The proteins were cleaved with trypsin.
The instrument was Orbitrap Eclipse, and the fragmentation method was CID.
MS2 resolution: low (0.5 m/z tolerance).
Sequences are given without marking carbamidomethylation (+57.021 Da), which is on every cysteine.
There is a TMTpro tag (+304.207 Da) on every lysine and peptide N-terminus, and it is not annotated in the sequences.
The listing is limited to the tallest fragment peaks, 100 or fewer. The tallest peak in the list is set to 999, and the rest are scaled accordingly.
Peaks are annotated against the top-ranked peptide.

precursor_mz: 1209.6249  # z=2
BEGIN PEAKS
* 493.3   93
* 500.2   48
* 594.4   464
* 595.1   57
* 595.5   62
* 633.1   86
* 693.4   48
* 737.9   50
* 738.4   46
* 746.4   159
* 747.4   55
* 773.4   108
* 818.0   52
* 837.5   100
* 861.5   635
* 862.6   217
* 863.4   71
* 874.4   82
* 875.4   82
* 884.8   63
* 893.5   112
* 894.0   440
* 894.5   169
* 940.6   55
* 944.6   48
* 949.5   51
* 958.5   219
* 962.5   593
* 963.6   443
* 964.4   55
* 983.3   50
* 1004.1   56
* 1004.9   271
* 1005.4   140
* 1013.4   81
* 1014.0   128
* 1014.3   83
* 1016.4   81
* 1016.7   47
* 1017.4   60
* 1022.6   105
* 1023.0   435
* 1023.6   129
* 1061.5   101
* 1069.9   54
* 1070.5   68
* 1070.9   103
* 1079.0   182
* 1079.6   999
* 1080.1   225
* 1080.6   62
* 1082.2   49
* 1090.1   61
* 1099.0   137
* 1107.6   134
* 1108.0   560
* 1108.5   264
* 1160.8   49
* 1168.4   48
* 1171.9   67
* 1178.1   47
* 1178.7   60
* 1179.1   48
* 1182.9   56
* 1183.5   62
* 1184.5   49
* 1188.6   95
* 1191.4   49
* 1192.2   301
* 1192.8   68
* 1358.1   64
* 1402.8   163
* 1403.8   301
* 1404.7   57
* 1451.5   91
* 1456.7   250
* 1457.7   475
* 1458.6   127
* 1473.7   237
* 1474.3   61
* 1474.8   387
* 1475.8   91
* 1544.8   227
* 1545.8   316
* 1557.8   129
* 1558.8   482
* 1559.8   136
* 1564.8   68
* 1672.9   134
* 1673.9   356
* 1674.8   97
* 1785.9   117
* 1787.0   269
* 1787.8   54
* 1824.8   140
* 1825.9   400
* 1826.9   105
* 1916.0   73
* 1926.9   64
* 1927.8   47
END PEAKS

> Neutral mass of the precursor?
That works out to 2417.235 Da: (m/z − 1.00728) × 2.

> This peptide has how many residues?
20 amino acid residues.

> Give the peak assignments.
b6+ (861.5), b7+ (962.5), b3+ (594.4), b7+ isotope (963.6), y13+ (1456.7), b12+ (1473.7), b13+ (1544.8), b6+ isotope (862.6), b11+ (1402.8), y6+ (746.4), y17+ (1824.8), b14+ (1672.9), y14+ (1557.8), b15+ (1785.9), b9+ (1188.6), b2+ (493.3), y7+ (874.4), y9+ (1016.4), y6+ isotope (747.4), b7-H2O+ (944.6)

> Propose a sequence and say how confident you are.
STTPGITPEDVAAQIEELGW
Est. probability: 99%

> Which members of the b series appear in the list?
b2, b3, b6, b7, b9, b11, b12, b13, b14 and b15.

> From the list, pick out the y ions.
y6, y7, y9, y13, y14 and y17.

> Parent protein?
non-specific serine/threonine protein kinase (KY5_2389c, A0A291Q7F2), residues 827 to 846.